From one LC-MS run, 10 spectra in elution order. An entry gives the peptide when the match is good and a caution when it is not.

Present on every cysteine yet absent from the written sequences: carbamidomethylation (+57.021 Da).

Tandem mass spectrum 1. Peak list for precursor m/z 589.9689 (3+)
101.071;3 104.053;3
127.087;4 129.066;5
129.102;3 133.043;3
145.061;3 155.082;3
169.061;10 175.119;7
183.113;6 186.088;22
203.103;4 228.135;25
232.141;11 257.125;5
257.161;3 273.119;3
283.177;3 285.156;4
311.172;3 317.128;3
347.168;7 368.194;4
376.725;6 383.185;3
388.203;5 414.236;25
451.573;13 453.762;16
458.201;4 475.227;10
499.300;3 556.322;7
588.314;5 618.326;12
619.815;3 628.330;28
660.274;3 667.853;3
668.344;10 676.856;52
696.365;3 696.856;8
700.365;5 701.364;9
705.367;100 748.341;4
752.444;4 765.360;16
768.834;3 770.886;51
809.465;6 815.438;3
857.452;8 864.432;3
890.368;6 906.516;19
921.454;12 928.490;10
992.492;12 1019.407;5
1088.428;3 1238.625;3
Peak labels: 175.119 -> y1 | 257.161 -> y5 2+ | 815.438 -> y9 | 628.330 -> y13 2+ | 676.856 -> y14 2+ | 705.367 -> y15 2+ | 770.886 -> y16 2+ | 129.066 -> b2 | 228.135 -> b3 | 1238.625 -> y13-NH3 | 619.815 -> y13-NH3 2+ | 667.853 -> y14-H2O 2+ | 668.344 -> y14-NH3 2+ | 696.365 -> y15-H2O 2+ | 696.856 -> y15-NH3 2+ | 101.071 -> a2 | 127.087 -> int GP-CO | 145.061 -> int GS | 155.082 -> int GP | 104.053 -> imm M
Rank 1: AGVMGPP(+15.99)GNRGSTGPAGIR [90%]
Protein match: Collagen alpha-2(I) chain (Col1a2, Q01149)
Precursor neutral mass: 1766.885 Da
Residues whose order the peaks leave open: A1-G2, P7-R10, G11-G14, P15-I18

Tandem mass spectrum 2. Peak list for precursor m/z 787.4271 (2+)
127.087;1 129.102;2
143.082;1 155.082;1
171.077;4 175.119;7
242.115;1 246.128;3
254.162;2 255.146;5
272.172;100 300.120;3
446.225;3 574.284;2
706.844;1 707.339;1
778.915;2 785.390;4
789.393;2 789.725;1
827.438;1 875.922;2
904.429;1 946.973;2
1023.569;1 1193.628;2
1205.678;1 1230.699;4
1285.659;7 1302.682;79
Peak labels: 175.119 -> y1 | 272.172 -> y2 | 1302.682 -> b12 | 254.162 -> y2-H2O | 255.146 -> y2-NH3 | 1285.659 -> b12-NH3 | 778.915 -> parent-NH3 2+
Rank 1: RVQIALAQYSGDPR [60%]; something unlisted [40%]
Precursor neutral mass: 1572.840 Da

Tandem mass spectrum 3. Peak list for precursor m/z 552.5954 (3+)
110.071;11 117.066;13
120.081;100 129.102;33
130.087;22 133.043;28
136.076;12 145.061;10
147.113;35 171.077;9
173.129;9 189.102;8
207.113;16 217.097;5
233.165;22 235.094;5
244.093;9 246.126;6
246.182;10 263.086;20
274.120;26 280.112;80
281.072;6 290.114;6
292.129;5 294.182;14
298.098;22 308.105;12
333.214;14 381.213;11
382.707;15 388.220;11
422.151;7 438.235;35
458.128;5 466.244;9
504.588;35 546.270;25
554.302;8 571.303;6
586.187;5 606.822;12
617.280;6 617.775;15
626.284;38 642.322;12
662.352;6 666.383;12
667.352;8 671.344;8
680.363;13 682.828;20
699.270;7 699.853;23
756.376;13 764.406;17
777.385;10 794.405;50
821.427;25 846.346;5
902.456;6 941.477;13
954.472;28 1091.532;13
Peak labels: 147.113 -> y1 | 246.182 -> y2 | 333.214 -> y3 | 666.383 -> y6 | 954.472 -> y8 | 1091.532 -> y9 | 546.270 -> y9 2+ | 626.284 -> y10 2+ | 682.828 -> y11 2+ | 145.061 -> b2 | 292.129 -> b3 | 129.102 -> y1-H2O | 130.087 -> y1-NH3 | 617.280 -> y10-H2O 2+ | 617.775 -> y10-NH3 2+ | 274.120 -> b3-H2O | 117.066 -> a2 | 458.128 -> int CHC | 586.187 -> int CHCQ | 110.071 -> imm H | 120.081 -> imm F | 133.043 -> imm C(cam) | 136.076 -> imm Y
Rank 1: GSFICHCQLGYSVK [99%]
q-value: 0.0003
Protein match: Fibrillin-2 (Fbn2, Q61555)
Precursor neutral mass: 1654.764 Da
Residues whose order the peaks leave open: G1-S2, C7-Q8, L9-Y11

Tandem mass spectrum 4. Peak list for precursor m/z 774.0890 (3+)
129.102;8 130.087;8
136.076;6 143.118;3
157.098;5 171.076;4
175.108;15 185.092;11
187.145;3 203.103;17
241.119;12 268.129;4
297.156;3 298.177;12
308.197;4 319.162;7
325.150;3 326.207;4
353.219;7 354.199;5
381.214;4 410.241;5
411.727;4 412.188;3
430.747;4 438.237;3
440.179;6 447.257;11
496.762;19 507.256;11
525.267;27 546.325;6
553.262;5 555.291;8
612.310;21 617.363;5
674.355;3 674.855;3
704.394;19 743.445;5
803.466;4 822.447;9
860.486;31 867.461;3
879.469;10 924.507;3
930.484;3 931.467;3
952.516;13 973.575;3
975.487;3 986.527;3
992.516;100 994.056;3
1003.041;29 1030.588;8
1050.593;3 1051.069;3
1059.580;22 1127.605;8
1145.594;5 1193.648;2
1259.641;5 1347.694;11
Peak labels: 319.162 -> y3 | 447.257 -> y4 | 546.325 -> y5 | 617.363 -> y6 | 704.394 -> y7 | 803.466 -> y8 | 860.486 -> y9 | 430.747 -> y9 2+ | 973.575 -> y10 | 1030.588 -> y11 | 1193.648 -> y12 | 867.461 -> y17 2+ | 952.516 -> y19 2+ | 1003.041 -> y20 2+ | 1059.580 -> y21 2+ | 203.103 -> b2 | 743.445 -> b7 | 1127.605 -> b11 | 1347.694 -> b13 | 674.355 -> b13 2+ | 129.102 -> y1-H2O | 130.087 -> y1-NH3 | 1051.069 -> y21-NH3 2+ | 185.092 -> b2-H2O | 298.177 -> b3-H2O | 175.108 -> a2 | 157.098 -> int GV | 136.076 -> imm Y | 674.855 -> b13 2+ iso1
Rank 1: TTLTGLRPGTEYGIGVSAVKGDK [99%]
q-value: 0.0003
Protein match: Tenascin (Tnc, Q80YX1)
Precursor neutral mass: 2319.245 Da
Residues whose order the peaks leave open: G5-L6, P8-E11, G21-K23

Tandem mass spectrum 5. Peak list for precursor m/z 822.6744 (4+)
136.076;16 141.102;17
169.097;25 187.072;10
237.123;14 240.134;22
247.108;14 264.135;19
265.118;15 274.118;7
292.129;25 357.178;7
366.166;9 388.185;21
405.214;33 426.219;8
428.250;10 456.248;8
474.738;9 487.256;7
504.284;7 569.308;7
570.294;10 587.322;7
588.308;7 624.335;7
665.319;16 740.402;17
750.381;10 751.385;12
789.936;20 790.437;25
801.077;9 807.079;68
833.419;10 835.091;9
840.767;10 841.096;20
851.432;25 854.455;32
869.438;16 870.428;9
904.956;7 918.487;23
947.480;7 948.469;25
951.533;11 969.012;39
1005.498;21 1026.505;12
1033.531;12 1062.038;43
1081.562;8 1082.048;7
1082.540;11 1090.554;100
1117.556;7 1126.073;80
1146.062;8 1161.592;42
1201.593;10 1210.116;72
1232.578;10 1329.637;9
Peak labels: 951.533 -> y8 | 740.402 -> y13 2+ | 789.936 -> y14 2+ | 854.455 -> y15 2+ | 918.487 -> y16 2+ | 969.012 -> y17 2+ | 1033.531 -> y18 2+ | 1062.038 -> y19 2+ | 1090.554 -> y20 2+ | 1126.073 -> y21 2+ | 1161.592 -> y22 2+ | 1210.116 -> y23 2+ | 807.079 -> y23 3+ | 840.767 -> y24 3+ | 292.129 -> b2 | 405.214 -> b3 | 504.284 -> b4 | 869.438 -> b7 | 1082.048 -> y20-NH3 2+ | 1117.556 -> y21-NH3 2+ | 1201.593 -> y23-NH3 2+ | 274.118 -> b2-H2O | 388.185 -> b3-NH3 | 487.256 -> b4-NH3 | 587.322 -> b5-H2O | 588.308 -> b5-NH3 | 750.381 -> b6-H2O | 851.432 -> b7-H2O | 264.135 -> a2 | 141.102 -> int PA-CO | 169.097 -> int PA | 187.072 -> int GE | 237.123 -> int TY-CO | 240.134 -> int PAA | 247.108 -> int TY-H2O | 265.118 -> int TY | 357.178 -> int QEV | 366.166 -> int TYT | 136.076 -> imm Y | 790.437 -> y14 2+ iso1 | 841.096 -> y24 3+ iso1 | 1082.540 -> y20-NH3 2+ iso1
Rank 1: QYLVTYTPAAGGETQEVTVRGDTTTTMLRK [99%]
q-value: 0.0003
Protein match: Collagen alpha-1(XII) chain (Col12a1, Q60847)
Precursor neutral mass: 3286.668 Da
Residues whose order the peaks leave open: Q1-Y2, T5-Y6, T18-D22, T23-K30

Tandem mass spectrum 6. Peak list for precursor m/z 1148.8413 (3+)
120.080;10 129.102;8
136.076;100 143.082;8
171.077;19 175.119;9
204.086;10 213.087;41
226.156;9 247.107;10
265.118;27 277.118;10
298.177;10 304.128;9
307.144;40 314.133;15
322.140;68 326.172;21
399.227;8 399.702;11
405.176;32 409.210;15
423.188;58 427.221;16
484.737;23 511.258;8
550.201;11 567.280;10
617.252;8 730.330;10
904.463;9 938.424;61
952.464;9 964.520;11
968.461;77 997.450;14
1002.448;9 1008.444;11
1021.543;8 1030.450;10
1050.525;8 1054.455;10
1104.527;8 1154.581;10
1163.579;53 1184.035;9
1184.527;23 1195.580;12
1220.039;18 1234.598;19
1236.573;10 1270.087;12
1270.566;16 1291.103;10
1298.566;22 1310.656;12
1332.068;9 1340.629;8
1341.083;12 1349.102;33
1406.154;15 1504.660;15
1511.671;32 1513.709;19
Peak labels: 307.144 -> y2 | 938.424 -> y7 | 1163.579 -> y9 | 1234.598 -> y10 | 1054.455 -> y17 2+ | 1184.035 -> y19 2+ | 1270.087 -> y21 2+ | 1298.566 -> y22 2+ | 1349.102 -> y23 2+ | 1511.671 -> y26 2+ | 322.140 -> b3 | 423.188 -> b4 | 129.102 -> y1-H2O | 304.128 -> b3-H2O | 405.176 -> b4-H2O | 617.252 -> b6-H2O | 730.330 -> b7-H2O | 1504.660 -> b27-NH3 2+ | 213.087 -> int PD | 226.156 -> int PK | 247.107 -> int YT-H2O | 265.118 -> int YT | 314.133 -> int TPD | 326.172 -> int PDI | 427.221 -> int TPDI | 120.080 -> imm F | 136.076 -> imm Y | 1184.527 -> y19 2+ iso1
Rank 1: TGYTPDITGTACVDLNECNQAPKPCNFICK [90%]
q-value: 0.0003
Protein match: Fibrillin-1 (Fbn1, Q61554)
Precursor neutral mass: 3443.502 Da
Residues whose order the peaks leave open: T1-Y3, P5-I7, T10-A11, C12-V13, D14-Q20, P22-K23, P24-I28, C29-K30

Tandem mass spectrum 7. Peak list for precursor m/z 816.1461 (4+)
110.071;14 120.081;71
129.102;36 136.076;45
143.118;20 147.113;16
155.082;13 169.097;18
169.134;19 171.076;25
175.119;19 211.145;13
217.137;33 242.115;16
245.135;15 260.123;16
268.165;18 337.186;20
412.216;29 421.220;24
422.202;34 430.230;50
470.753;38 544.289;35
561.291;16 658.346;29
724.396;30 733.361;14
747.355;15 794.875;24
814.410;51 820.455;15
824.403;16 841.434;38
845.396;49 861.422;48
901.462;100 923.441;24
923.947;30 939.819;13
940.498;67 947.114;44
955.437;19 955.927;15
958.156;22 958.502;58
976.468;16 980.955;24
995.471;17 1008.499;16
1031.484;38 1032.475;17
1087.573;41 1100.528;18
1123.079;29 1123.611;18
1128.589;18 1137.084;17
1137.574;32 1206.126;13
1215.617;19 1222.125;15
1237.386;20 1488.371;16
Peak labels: 147.113 -> y1 | 658.346 -> y5 | 1215.617 -> y10 | 794.875 -> y14 2+ | 845.396 -> y15 2+ | 923.441 -> y17 2+ | 980.955 -> y18 2+ | 1031.484 -> y19 2+ | 841.434 -> b7 | 421.220 -> b7 2+ | 940.498 -> b8 | 470.753 -> b8 2+ | 1087.573 -> b9 | 544.289 -> b9 2+ | 129.102 -> y1-H2O | 824.403 -> b7-NH3 | 412.216 -> b7-H2O 2+ | 110.071 -> imm H | 120.081 -> imm F | 923.947 -> y17 2+ iso1
Rank 1: RHAELSFVFLTDGVTGNDSLEESVHSMRK [90%]
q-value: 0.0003
Protein match: Collagen alpha-2(VI) chain (Col6a2, Q02788)
Precursor neutral mass: 3260.555 Da
Residues whose order the peaks leave open: R1-F7, G13-V14, G16-S19, L20-V24, H25-R28

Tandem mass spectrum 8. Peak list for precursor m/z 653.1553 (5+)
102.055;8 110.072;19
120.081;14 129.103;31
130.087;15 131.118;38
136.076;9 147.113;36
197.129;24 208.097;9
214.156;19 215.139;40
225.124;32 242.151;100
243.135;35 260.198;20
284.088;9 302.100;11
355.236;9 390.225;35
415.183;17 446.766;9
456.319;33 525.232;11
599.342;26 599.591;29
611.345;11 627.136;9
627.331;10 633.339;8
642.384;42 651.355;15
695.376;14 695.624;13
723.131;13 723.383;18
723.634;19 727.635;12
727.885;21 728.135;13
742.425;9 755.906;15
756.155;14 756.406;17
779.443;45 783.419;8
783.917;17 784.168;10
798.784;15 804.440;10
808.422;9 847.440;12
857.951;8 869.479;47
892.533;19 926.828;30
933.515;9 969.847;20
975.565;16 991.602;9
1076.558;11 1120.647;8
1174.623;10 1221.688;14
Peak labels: 147.113 -> y1 | 260.198 -> y2 | 456.319 -> y4 | 642.384 -> y6 | 779.443 -> y7 | 390.225 -> y7 2+ | 892.533 -> y8 | 446.766 -> y8 2+ | 991.602 -> y9 | 1120.647 -> y10 | 1221.688 -> y11 | 611.345 -> y11 2+ | 804.440 -> y15 2+ | 798.784 -> y21 3+ | 869.479 -> y23 3+ | 926.828 -> y25 3+ | 969.847 -> y26 3+ | 242.151 -> b2 | 355.236 -> b3 | 129.103 -> y1-H2O | 130.087 -> y1-NH3 | 225.124 -> b2-NH3 | 214.156 -> a2 | 197.129 -> int PV | 215.139 -> int IE-CO | 243.135 -> int IE | 284.088 -> int EGD-H2O | 302.100 -> int EGD | 415.183 -> int IEGD | 742.425 -> int PDFRLI | 102.055 -> imm E | 110.072 -> imm H | 120.081 -> imm F
Rank 1: IQIEGDPDFRLIKEGETVTEVIHGEPVIK [99%]
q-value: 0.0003
Protein match: Periostin (Postn, Q62009)
Precursor neutral mass: 3260.740 Da
Residues whose order the peaks leave open: I1-Q2, G5-D6, P7-D8, F9-E14, G15-V18, G24-E25, P26-V27

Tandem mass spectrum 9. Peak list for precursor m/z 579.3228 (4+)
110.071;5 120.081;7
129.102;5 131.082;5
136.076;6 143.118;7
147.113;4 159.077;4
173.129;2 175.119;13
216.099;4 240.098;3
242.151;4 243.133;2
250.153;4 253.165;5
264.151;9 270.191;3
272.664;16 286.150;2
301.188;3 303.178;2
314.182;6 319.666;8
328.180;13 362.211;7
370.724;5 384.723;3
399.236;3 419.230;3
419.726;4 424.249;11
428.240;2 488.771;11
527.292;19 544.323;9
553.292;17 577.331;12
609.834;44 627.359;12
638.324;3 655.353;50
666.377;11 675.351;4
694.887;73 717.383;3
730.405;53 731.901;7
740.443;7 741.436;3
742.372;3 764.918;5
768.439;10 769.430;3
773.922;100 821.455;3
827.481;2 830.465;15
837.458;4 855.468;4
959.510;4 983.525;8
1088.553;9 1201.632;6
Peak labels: 175.119 -> y1 | 303.178 -> y2 | 424.249 -> y6 2+ | 488.771 -> y7 2+ | 553.292 -> y8 2+ | 609.834 -> y9 2+ | 666.377 -> y10 2+ | 694.887 -> y11 2+ | 730.405 -> y12 2+ | 773.922 -> y13 2+ | 830.465 -> y14 2+ | 270.191 -> b2 | 399.236 -> b3 | 527.292 -> b4 | 264.151 -> b4 2+ | 655.353 -> b5 | 328.180 -> b5 2+ | 768.439 -> b6 | 384.723 -> b6 2+ | 855.468 -> b7 | 428.240 -> b7 2+ | 983.525 -> b9 | 286.150 -> y2-NH3 | 717.383 -> y5-NH3 | 959.510 -> y7-NH3 | 1088.553 -> y8-NH3 | 1201.632 -> y9-NH3 | 764.918 -> y13-H2O 2+ | 821.455 -> y14-H2O 2+ | 253.165 -> b2-NH3 | 638.324 -> b5-NH3 | 319.666 -> b5-NH3 2+ | 837.458 -> b7-H2O | 419.230 -> b7-H2O 2+ | 419.726 -> b7-NH3 2+ | 627.359 -> a5 | 740.443 -> a6 | 827.481 -> a7 | 131.082 -> int SA-CO | 159.077 -> int SA | 216.099 -> int SAG | 242.151 -> int QL | 243.133 -> int IE | 120.081 -> imm F
Rank 1: IREQQLSAGIIEELRQFQR [99%]
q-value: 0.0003
Protein match: Sushi repeat-containing protein SRPX2 (Srpx2, Q8R054)
Precursor neutral mass: 2313.262 Da
Residues whose order the peaks leave open: I1-R2, L14-F17

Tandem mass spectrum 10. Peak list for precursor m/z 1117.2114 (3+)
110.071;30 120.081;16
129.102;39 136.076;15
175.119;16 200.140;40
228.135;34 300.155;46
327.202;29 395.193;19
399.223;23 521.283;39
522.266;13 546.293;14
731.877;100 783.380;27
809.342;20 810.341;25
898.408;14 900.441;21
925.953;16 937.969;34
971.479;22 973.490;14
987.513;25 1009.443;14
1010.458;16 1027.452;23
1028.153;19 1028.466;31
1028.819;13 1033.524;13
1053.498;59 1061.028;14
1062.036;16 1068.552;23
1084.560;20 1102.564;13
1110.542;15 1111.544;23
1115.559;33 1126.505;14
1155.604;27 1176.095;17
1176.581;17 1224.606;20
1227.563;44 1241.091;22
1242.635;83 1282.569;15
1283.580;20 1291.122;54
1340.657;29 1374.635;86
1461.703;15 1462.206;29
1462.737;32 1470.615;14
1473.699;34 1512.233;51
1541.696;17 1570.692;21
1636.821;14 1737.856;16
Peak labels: 175.119 -> y1 | 1462.737 -> y12 | 731.877 -> y12 2+ | 925.953 -> y15 2+ | 1291.122 -> y22 2+ | 1340.657 -> y23 2+ | 1461.703 -> y25 2+ | 1512.233 -> y26 2+ | 228.135 -> b2 | 327.202 -> b3 | 973.490 -> y16-H2O 2+ | 1110.542 -> y19-NH3 2+ | 200.140 -> a2 | 1111.544 -> parent-NH3 3+ | 300.155 -> int ADI | 136.076 -> imm Y | 1462.206 -> y25 2+ iso1
Rank 1: NLVTNQVTENTATISWDPVQADIDRYMVR [90%]
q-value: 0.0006
Protein match: Tenascin-N (Tnn, Q80Z71)
Precursor neutral mass: 3348.612 Da
Residues whose order the peaks leave open: N1-L2, N5-Q6, T8-I14, S15-D17, P18-V28

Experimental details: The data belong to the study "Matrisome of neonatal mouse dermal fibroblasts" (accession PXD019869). Source organism: Mus musculus. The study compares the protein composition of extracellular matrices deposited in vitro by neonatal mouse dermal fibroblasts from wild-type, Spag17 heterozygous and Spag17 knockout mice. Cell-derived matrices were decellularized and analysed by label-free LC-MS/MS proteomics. Fibroblast-derived ECM decellularized (Triton X-100, ammonium hydroxide), solubilized in 8 M urea/DTT, deglycosylated, Lys-C/trypsin digested; nanoLC C18 120-min gradient, Orbitrap Velos Pro, data-dependent top-10 HCD. The sample: material: extracellular matrix deposited by neonatal dermal fibroblasts; genotype: wild type; extract: decellularized matrix, urea solubilized, deglycosylated, Lys-C/trypsin digest. The digestion used trypsin. Instrument = LTQ Orbitrap Velos.